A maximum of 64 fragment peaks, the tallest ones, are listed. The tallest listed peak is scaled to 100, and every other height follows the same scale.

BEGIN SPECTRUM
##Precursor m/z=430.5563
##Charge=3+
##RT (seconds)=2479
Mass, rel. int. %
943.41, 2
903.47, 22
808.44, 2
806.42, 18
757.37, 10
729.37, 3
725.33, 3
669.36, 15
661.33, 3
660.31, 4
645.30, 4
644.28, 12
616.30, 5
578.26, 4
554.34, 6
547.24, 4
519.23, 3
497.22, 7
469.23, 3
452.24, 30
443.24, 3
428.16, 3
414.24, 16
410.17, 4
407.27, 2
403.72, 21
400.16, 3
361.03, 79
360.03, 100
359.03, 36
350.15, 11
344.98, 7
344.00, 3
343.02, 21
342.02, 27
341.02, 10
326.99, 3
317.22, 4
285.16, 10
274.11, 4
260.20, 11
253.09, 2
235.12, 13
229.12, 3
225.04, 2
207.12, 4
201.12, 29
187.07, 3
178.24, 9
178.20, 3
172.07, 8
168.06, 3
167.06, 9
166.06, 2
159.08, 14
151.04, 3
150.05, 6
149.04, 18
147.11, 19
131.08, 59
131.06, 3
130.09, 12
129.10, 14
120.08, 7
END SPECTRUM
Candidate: SADLPHDFFLK
Probability: 99%
Chemical formula: C61H88N14O17
Calculated monoisotopic mass: 1288.6452 Da
Mass error: +1.5 ppm
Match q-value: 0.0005
Protein match: Uncharacterized protein (I4F81_006538, A0ACC3C123)
Protein positions: 296-306
Measured neutral mass: 1288.647 Da
Residues whose order the peaks leave open: S1-A2
Fragment assignments: a(2) 131.08; y(7)^2+ 452.24; y(7) 903.47; y(6)^2+ 403.72; y(1) 147.11; y(6) 806.42; y(5) 669.36; y(1)-H2O 129.10; b(2) 159.08; int. PHDFF 644.28; y(1)-NH3 130.09; y(2) 260.20; int. PHD 350.15; int. PHDFFL 757.37; immonium F 120.08; int. PHDF 497.22; y(4) 554.34; int. DFF 410.17; b(3) 274.11; int. HDF 400.16; y(7)-H2O^2+ 443.24; y(3) 407.27

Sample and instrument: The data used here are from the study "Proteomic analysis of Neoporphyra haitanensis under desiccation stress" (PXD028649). Source species: Pyropia haitanensis. Sample conditions: material: thalli; treatment: desiccation to 5% relative water content. Proteolysis was carried out with trypsin. The measurements used Orbitrap Fusion Lumos as the mass spectrometer and HCD for fragmentation.